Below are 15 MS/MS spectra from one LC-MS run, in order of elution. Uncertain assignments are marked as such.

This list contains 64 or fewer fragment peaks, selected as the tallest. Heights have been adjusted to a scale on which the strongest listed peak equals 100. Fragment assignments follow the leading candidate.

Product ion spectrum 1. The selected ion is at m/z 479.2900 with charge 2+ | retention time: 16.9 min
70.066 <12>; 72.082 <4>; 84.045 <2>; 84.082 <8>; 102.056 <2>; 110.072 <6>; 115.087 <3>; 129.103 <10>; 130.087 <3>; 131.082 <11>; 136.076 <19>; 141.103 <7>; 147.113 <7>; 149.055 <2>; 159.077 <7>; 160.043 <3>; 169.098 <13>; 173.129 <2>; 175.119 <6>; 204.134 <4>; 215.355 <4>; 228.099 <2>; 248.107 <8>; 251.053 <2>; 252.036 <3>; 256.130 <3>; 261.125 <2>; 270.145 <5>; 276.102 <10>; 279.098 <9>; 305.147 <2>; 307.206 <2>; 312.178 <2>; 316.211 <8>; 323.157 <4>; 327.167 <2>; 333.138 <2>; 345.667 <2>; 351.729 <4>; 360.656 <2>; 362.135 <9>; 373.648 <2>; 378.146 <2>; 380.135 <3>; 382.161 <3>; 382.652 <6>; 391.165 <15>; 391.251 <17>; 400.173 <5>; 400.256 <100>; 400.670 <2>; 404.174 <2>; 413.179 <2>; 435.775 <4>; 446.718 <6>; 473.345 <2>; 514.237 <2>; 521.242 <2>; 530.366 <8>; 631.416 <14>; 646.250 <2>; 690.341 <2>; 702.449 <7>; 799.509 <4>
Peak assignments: {"70.066": "P immonium", "84.082": "K-NH3 immonium", "129.103": "y1-H2O+", "130.087": "y1-NH3+", "131.082": "a2+", "147.113": "y1+", "159.077": "b2+", "256.130": "b3+", "270.145": "internal-PTA", "351.729": "y7++", "391.251": "y8-H2O++", "400.256": "y8++", "530.366": "y5+", "702.449": "y7+", "799.509": "y8+"}
Candidate: GTPTAAAIKK (confidence 0.25); else GTPATAAIKK (confidence 0.10)
The order of two neighbouring residues is in doubt.
Measured neutral mass: 956.565 Da

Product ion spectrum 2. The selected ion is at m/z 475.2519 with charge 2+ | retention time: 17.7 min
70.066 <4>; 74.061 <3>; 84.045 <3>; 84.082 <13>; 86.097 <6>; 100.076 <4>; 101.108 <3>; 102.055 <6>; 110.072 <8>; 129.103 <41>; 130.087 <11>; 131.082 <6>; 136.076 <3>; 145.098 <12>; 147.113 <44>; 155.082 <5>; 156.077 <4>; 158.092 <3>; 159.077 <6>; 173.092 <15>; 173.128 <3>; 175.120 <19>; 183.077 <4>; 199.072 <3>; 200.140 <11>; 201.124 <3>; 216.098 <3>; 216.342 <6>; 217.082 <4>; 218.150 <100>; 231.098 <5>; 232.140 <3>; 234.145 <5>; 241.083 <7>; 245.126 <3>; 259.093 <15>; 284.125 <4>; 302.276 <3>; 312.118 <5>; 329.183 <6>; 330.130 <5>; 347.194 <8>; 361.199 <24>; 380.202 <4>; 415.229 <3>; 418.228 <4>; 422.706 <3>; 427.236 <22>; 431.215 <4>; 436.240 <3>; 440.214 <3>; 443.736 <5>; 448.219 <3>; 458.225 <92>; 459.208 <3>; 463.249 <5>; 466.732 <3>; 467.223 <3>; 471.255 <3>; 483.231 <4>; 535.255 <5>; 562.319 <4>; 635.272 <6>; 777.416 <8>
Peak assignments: {"74.061": "T immonium", "84.082": "K-NH3 immonium", "101.108": "K immonium", "129.103": "y1-H2O+", "130.087": "y1-NH3+", "145.098": "a2+", "147.113": "y1+", "155.082": "b2-H2O+", "173.092": "b2+", "380.202": "y9-H2O++", "431.215": "y10-NH3++", "463.249": "y5+", "466.732": "precursor-NH3++", "562.319": "y6+", "777.416": "y9+"}
Candidate: ATGGTVATSGK (confidence 0.60)
Measured neutral mass: 948.489 Da

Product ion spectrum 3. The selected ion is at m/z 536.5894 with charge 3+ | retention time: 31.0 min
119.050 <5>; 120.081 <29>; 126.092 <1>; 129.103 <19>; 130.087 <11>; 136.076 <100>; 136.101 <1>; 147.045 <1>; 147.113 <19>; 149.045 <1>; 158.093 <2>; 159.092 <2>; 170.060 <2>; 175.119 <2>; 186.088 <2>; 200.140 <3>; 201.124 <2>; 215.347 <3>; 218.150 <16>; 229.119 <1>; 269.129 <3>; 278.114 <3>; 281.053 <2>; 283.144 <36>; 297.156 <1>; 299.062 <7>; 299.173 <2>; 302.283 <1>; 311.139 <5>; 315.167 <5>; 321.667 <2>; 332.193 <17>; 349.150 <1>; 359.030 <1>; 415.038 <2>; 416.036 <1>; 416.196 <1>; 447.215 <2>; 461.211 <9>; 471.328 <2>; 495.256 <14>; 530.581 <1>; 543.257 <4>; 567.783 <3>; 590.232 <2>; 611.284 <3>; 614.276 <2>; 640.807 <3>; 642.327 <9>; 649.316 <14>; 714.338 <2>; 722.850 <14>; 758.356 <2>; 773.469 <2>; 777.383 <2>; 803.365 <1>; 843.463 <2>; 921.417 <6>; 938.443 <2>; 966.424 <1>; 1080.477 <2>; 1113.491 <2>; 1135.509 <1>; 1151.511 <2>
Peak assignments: no ion series assigned
Candidate: not identified
Measured neutral mass: 1606.746 Da

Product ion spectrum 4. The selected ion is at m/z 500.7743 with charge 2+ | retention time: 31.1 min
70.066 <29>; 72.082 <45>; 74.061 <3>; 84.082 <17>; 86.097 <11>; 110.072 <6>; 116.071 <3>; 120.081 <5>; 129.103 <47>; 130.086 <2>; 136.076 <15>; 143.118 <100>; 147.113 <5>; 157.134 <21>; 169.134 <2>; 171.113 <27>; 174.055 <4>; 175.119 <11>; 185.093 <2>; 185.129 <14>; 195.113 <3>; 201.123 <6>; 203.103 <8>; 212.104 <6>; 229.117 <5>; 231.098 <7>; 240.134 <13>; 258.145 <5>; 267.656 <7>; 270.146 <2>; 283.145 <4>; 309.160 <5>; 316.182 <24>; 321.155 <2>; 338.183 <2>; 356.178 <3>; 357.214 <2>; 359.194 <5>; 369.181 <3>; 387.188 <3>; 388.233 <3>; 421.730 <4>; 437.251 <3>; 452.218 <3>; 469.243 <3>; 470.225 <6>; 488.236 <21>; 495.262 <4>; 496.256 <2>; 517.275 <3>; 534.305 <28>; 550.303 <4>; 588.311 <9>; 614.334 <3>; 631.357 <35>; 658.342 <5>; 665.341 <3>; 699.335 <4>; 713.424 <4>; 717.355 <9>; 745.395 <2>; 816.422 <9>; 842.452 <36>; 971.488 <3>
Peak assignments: {"72.082": "V immonium", "86.097": "L/I immonium", "157.134": "a2+", "175.119": "y1+", "185.129": "b2+", "388.233": "y4+", "517.275": "y5+", "588.311": "y6+", "717.355": "y7+", "816.422": "y8+"}
Candidate: AIVEAEAAAR (confidence 0.85)
Cleavages seen: 6 of 9 | Measured neutral mass: 999.534 Da
Apparently also in the isolation window: AVTEKEPNPPVYR, charge 3, m/z 500.60; its peaks: b2+ 171.113, y2+ 338.183, y3+ 437.251, y4+ 534.305, y5+ 631.357, b6+ 658.342, y7+ 842.452

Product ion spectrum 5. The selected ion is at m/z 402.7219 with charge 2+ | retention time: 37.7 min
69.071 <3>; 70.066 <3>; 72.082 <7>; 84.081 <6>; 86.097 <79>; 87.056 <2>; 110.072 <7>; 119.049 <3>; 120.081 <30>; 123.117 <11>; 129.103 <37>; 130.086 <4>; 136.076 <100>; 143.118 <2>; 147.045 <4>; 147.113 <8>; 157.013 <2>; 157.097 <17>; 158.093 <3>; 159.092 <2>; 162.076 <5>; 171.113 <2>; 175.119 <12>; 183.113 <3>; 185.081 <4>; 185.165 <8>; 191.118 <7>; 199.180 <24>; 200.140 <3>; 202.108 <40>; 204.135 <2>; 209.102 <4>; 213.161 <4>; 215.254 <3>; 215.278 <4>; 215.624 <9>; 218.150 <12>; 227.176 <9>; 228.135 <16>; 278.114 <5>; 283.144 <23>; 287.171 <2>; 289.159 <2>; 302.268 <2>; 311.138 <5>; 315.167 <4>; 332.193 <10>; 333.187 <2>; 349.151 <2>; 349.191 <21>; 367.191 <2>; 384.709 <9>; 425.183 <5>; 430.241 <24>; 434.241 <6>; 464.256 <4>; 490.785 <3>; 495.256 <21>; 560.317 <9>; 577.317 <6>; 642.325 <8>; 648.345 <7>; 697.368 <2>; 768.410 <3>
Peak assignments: {"70.066": "P immonium", "72.082": "V immonium", "120.081": "F immonium", "129.103": "a2+", "157.097": "b2+", "158.093": "y1-NH3+", "175.119": "y1+", "200.140": "a3+", "215.624": "y4++", "228.135": "b3+", "289.159": "y5++", "333.187": "y3+", "430.241": "y4+", "577.317": "y5+", "648.345": "y6+"}
Candidate: GVAFPTGR (confidence 0.60)
Measured neutral mass: 803.429 Da

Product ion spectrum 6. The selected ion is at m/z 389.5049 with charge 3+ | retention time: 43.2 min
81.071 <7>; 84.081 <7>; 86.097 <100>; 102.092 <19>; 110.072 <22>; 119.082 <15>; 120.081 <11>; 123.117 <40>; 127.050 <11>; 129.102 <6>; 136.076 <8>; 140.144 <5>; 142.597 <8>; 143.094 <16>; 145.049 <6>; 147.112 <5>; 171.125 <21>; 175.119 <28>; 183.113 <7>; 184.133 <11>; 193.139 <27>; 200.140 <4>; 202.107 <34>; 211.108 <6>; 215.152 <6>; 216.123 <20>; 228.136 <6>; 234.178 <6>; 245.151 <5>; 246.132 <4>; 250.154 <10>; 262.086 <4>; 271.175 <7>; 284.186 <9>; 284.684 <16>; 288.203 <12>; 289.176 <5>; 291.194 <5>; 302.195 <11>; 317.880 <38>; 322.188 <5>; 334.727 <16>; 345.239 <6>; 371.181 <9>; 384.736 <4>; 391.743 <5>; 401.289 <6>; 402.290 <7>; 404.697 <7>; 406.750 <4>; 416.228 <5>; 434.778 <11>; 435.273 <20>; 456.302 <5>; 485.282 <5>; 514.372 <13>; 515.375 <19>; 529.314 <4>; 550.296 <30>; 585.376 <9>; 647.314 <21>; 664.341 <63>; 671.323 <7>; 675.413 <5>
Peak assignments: {"110.072": "H immonium", "120.081": "F immonium", "136.076": "Y immonium", "175.119": "y1+", "322.188": "y2+", "404.697": "y5++", "671.323": "y4+"}
Candidate: GDGEHWYFR (confidence 0.60)
Measured neutral mass: 1165.493 Da

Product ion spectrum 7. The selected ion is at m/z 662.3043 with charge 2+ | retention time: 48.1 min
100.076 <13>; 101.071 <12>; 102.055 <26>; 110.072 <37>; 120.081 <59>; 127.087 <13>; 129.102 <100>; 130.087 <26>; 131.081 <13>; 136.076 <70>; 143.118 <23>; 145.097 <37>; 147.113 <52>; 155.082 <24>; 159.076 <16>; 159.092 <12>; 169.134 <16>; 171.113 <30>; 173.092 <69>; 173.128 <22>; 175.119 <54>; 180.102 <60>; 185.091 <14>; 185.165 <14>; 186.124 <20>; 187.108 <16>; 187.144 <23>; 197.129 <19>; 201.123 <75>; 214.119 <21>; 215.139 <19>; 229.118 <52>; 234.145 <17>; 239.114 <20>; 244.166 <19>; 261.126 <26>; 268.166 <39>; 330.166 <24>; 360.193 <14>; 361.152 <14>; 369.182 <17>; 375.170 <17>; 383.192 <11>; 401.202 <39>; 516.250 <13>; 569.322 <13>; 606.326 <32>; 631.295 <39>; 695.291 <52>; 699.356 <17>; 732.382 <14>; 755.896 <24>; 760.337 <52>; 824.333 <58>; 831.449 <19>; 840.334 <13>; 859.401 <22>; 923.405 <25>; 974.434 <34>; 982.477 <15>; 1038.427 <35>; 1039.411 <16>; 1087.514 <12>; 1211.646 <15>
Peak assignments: no ion series assigned
Candidate: no peptide assigned
Measured neutral mass: 1322.594 Da

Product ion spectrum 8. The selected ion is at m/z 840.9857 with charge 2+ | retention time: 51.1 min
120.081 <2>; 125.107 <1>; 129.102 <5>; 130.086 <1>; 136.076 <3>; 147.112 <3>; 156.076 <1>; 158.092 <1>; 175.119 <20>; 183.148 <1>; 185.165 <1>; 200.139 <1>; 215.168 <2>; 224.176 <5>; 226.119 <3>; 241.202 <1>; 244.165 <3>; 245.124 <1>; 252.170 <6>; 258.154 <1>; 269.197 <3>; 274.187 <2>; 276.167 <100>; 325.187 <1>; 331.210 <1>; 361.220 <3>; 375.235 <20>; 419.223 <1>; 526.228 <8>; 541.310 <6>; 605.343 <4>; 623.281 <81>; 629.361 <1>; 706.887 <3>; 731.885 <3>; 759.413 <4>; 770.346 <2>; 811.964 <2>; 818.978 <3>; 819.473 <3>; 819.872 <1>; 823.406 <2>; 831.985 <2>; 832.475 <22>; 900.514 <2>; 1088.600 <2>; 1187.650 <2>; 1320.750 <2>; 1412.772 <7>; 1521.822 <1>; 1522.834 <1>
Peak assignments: no ion series assigned
Candidate: unknown
Measured neutral mass: 1679.957 Da

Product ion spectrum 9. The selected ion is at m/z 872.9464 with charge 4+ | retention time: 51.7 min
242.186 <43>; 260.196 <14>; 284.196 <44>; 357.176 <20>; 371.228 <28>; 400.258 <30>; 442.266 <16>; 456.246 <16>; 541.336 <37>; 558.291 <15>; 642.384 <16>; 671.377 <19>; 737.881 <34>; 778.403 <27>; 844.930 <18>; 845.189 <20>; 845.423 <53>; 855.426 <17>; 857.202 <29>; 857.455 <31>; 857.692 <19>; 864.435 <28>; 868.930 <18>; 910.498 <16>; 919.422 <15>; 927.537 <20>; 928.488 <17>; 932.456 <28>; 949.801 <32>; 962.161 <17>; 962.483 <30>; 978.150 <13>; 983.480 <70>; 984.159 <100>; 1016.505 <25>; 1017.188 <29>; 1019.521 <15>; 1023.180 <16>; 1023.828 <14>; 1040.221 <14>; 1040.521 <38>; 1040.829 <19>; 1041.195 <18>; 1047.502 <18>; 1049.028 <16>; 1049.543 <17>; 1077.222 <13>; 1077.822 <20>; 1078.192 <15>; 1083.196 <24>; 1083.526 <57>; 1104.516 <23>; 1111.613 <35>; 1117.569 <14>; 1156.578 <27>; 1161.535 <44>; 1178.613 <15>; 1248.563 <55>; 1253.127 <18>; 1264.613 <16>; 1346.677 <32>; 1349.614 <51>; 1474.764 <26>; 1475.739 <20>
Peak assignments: {"242.186": "b2+", "260.196": "y2+", "371.228": "b3+", "442.266": "b4+", "541.336": "b5+", "642.384": "b6+", "778.403": "y20+++", "910.498": "y8-NH3+", "927.537": "y8+", "949.801": "y26+++", "983.480": "y27+++", "1016.505": "y28+++", "1040.521": "y18-NH3++", "1049.028": "y18++", "1083.196": "y30+++", "1083.526": "y30+++ isotope", "1111.613": "y10+", "1117.569": "y19++", "1156.578": "b12+", "1253.127": "y22++"}
Candidate: LKEAVTGGEVGDVHMM(ox)HIVSRDPSPPPVNYIK (confidence 0.50); else LKEAVTGGEVGDVHM(ox)MHIVSRDPSPPPVNYIK (confidence 0.40)
The doubt is over which residue is modified.
Measured neutral mass: 3487.756 Da

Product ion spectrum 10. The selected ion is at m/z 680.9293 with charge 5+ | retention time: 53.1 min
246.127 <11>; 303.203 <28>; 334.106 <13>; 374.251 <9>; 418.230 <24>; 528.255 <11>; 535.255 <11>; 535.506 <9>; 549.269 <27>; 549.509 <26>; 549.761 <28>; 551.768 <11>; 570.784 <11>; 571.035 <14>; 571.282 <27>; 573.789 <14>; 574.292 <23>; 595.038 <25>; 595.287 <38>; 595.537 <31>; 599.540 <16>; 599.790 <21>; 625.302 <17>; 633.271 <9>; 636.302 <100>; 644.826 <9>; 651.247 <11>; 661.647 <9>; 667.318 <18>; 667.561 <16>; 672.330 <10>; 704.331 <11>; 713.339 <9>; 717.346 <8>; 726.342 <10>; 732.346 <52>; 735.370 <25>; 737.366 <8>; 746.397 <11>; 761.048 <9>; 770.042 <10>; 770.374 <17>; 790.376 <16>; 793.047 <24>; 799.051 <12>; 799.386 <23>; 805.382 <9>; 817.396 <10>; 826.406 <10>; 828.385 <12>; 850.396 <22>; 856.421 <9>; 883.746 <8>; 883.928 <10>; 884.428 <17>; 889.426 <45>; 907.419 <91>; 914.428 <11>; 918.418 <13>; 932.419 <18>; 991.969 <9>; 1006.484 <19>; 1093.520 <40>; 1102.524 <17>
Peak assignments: {"303.203": "y3+", "334.106": "internal-SMD", "418.230": "y4+", "549.269": "y5+", "571.282": "b15+++", "595.287": "y12-NH3++", "636.302": "y6+", "644.826": "b11++", "713.339": "b19+++", "732.346": "b20+++", "735.370": "y7+", "746.397": "b7+", "770.042": "b21+++", "770.374": "b21+++ isotope", "799.051": "b22+++", "799.386": "b22+++ isotope", "850.396": "y8+", "856.421": "b15++", "889.426": "b25+++", "907.419": "y9+", "991.969": "b18-H2O++", "1006.484": "y10+", "1093.520": "y11+"}
Candidate: ALLHSSHLYHEATHNMASHGISVGDVSMDVGK (confidence 0.90)
Cleavages seen: 14 of 31 | Measured neutral mass: 3399.610 Da

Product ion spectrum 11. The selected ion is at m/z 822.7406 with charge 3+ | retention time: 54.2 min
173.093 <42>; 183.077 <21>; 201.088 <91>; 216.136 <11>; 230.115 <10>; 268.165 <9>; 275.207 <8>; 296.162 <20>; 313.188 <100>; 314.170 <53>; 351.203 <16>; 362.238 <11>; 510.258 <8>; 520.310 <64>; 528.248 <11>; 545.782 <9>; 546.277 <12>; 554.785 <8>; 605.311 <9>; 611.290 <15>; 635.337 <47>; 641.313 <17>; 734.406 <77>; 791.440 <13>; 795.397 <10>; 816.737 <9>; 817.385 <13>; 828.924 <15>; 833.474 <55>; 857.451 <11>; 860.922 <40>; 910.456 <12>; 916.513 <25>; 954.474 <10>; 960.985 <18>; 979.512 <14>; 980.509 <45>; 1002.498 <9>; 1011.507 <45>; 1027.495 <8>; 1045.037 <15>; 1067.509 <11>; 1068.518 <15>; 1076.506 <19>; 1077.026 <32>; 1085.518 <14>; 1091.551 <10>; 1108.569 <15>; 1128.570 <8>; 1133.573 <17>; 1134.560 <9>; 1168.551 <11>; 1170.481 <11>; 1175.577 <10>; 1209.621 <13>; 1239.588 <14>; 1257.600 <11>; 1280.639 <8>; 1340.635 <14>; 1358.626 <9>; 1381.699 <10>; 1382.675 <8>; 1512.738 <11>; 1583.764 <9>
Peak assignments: {"173.093": "a2+", "183.077": "b2-H2O+", "201.088": "b2+", "216.136": "internal-SK", "230.115": "internal-TQ", "275.207": "y2+", "296.162": "b3-H2O+", "314.170": "b3+", "362.238": "y3+", "520.310": "y5+", "528.248": "b5-H2O+", "545.782": "y10-H2O++", "546.277": "y10-NH3++", "554.785": "y10++", "605.311": "y11++", "635.337": "y6+", "734.406": "y7+", "816.737": "precursor-H2O+++", "828.924": "y16-CH4SO++", "833.474": "y8+", "860.922": "y16++", "910.456": "y17++", "916.513": "y9-CH4SO+", "954.474": "b9+", "960.985": "y18++", "979.512": "y19-CH4SO++", "980.509": "y9+", "1002.498": "y19-H2O++", "1011.507": "y19++", "1067.509": "b10-H2O+", "1068.518": "y20-NH3++", "1077.026": "y20++", "1085.518": "b10+", "1091.551": "y10-NH3+", "1108.569": "y10+", "1133.573": "y21++", "1168.551": "b11-H2O+", "1209.621": "y11+", "1239.588": "b12-H2O+", "1257.600": "b12+", "1340.635": "b13-H2O+", "1381.699": "y13+", "1512.738": "y14+", "1583.764": "y15+"}
Candidate: EALMTTVHAMTATQM(ox)VVDGTSKK (confidence 0.99)
Cleavages seen: 18 of 22 | Measured neutral mass: 2465.200 Da

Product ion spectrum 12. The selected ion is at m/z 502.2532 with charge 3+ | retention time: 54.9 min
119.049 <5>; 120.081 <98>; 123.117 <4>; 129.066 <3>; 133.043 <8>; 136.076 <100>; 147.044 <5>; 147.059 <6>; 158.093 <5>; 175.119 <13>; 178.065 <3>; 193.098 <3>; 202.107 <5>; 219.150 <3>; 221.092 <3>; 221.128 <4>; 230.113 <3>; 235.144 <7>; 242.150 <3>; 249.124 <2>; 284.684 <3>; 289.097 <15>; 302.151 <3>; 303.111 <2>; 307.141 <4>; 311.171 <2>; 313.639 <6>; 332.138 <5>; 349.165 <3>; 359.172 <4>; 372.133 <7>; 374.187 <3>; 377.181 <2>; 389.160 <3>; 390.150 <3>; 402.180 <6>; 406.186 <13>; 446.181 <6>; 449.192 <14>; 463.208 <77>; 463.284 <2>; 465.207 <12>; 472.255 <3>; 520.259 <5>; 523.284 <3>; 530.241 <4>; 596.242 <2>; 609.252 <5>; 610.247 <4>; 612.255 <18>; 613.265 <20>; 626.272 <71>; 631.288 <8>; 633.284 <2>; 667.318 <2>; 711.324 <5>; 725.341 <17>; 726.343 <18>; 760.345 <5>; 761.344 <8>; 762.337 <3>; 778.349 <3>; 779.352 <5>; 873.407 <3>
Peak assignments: no ion series assigned
Candidate: unidentified
Measured neutral mass: 1503.738 Da

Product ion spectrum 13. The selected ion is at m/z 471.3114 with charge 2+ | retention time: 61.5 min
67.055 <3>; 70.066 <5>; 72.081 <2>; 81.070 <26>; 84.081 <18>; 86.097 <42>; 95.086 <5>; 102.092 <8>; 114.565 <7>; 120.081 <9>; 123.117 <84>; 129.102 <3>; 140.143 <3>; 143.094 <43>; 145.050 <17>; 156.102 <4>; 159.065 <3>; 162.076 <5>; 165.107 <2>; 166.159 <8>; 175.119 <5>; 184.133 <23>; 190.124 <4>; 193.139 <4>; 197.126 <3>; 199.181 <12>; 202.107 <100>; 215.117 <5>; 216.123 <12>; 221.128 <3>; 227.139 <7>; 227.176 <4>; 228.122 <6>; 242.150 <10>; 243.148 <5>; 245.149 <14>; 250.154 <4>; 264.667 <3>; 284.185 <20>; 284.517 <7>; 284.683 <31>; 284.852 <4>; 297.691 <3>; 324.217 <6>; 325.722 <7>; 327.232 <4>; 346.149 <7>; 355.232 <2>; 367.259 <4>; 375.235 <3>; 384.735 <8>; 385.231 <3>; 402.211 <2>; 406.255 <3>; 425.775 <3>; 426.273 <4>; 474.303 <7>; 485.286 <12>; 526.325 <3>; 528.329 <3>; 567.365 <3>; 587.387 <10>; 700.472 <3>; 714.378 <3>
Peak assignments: {"72.081": "V immonium", "86.097": "L/I immonium", "175.119": "y1+", "242.150": "b3+", "355.232": "b4+", "375.235": "y3+", "474.303": "y4+", "587.387": "y5+", "700.472": "y6+"}
Candidate: AGLILVTVR (confidence 0.75)
Measured neutral mass: 940.608 Da

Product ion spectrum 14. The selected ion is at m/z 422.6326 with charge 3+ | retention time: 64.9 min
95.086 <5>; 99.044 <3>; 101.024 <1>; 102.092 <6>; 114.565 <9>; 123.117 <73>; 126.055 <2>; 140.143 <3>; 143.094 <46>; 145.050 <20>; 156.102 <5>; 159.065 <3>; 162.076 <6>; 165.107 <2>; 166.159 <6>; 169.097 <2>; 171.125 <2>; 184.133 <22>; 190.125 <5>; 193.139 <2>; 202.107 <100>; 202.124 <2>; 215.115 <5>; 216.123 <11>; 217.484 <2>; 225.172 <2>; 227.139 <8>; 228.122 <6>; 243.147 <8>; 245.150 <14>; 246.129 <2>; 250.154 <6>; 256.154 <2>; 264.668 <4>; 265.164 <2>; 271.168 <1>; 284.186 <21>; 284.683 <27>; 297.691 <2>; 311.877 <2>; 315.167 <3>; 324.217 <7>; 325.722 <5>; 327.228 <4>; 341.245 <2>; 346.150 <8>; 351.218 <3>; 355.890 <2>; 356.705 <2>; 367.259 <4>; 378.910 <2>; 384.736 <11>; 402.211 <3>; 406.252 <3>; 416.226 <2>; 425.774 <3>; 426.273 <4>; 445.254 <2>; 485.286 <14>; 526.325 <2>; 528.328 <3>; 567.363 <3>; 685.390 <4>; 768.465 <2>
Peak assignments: no ion series assigned
Candidate: no peptide assigned
Measured neutral mass: 1264.876 Da

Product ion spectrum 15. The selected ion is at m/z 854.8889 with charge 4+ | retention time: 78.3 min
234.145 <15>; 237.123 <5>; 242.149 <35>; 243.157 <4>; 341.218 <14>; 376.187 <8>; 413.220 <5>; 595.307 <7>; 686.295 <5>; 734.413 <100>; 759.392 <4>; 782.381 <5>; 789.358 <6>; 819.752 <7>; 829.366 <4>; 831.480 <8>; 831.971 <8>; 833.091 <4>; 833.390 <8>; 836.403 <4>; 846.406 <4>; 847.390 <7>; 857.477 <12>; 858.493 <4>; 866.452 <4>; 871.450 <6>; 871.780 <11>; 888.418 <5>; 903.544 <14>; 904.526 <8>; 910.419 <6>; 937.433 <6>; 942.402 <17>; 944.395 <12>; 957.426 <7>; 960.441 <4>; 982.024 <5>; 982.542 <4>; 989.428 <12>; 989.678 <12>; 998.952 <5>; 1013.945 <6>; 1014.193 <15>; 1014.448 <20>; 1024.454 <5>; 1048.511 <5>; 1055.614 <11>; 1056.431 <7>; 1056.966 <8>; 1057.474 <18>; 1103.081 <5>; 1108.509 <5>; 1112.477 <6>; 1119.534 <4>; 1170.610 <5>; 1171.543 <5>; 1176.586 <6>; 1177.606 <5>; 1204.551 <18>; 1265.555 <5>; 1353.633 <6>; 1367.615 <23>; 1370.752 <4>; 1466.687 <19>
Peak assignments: {"234.145": "y2+", "789.358": "b7+", "847.390": "y15-H2O++", "888.418": "b8+", "942.402": "y17++", "998.952": "y18++"}
Candidate: GM(ox)PTSLWVSTTQDLGDDMTANLRADM(ox)DIDSK (confidence 0.30); else GM(ox)PTSLWVSTTQDLGDDM(ox)TANLRADMDIDSK (confidence 0.25)
The doubt is over which residue is modified.
Measured neutral mass: 3415.526 Da

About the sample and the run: The sample was sourced from Ectocarpus siliculosus. The study surveys histone post-translational modifications in the brown alga Ectocarpus by mass spectrometry of gel-purified histones. It combines this census with ChIP-seq and RNA-seq of sporophyte and gametophyte generations to relate histone marks to generation-biased gene expression. The deposited runs are identification runs. The sample: strain: Ec32; material: histones from isolated nuclei; extract: acid-extracted histones, SDS-PAGE gel band, protease digest. Proteins were subjected to digestion with trypsin. Fragmentation: HCD; instrument: Q Exactive HF-X.